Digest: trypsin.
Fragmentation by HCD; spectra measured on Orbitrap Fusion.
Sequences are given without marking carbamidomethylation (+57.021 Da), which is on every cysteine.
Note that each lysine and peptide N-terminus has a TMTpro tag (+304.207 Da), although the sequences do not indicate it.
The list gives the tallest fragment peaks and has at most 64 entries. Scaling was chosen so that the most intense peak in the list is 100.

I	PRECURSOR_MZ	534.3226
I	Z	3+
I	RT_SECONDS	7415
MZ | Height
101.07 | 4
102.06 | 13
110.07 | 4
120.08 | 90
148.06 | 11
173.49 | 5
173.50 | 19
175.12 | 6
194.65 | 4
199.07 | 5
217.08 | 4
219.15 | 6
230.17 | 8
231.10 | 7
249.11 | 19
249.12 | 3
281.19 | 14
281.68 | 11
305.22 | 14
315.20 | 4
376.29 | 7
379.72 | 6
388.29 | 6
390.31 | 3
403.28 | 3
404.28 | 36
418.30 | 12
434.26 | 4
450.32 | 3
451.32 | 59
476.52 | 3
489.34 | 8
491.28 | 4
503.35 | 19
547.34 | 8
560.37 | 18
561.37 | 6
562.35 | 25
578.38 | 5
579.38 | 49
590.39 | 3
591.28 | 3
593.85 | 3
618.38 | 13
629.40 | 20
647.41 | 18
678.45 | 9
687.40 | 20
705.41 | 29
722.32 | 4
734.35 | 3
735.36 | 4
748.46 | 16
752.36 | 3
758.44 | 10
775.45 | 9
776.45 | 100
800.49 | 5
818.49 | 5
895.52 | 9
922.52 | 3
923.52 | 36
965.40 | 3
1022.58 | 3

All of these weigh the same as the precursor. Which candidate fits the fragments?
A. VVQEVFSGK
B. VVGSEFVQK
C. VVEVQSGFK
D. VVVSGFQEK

VVGSEFVQK, listed as B. How many b and y ions match? 3 for A, 10 for B, 3 for C and 3 for D.

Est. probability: 99%
Ions assigned:
451.32 y_1 +K
579.38 y_2 +Q
678.45 y_3 +V
404.28 b_1 +V
503.35 b_2 +V
560.37 b_3 +G
647.41 b_4 +S
776.45 b_5 +E
923.52 b_6 +F
1022.58 b_7 +V
561.37 y_2-H2O
562.35 y_2-NH3
281.68 y_2-NH3^2
629.40 b_4-H2O
758.44 b_5-H2O
376.29 a_1
748.46 a_5
895.52 a_6
199.07 internal SE-H2O
217.08 internal SE
101.07 immonium Q
102.06 immonium E
120.08 immonium F
305.22 tag ion